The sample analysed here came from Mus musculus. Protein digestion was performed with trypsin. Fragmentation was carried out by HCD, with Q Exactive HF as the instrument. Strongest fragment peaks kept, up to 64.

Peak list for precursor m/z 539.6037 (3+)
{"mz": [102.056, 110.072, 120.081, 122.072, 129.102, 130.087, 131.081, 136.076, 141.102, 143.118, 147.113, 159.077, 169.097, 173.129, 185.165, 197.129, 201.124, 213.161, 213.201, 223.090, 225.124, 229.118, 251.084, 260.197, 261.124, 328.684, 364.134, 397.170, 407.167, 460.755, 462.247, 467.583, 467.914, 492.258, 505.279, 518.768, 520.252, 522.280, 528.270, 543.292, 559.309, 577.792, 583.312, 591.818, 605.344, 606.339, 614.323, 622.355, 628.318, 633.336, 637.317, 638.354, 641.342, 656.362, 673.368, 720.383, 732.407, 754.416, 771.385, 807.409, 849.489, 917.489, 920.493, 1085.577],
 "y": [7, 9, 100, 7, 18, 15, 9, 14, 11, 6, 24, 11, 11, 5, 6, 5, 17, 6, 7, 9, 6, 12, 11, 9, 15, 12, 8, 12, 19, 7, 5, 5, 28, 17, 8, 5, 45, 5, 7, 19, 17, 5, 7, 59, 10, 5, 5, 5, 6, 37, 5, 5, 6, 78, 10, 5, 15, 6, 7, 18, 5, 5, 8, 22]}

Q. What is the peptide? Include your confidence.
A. (ac)-AFCAPPAYLTHQQK - confident, 99%

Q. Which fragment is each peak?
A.
147.11: y1
641.34: y5
754.42: y6
917.49: y7
1085.58: y9
543.29: y9++
591.82: y10++
261.12: b2
364.13: b3
129.10: y1-H2O
130.09: y1-NH3
522.28: y4-H2O
583.31: y10-NH3++
110.07: imm H
120.08: imm F
136.08: imm Y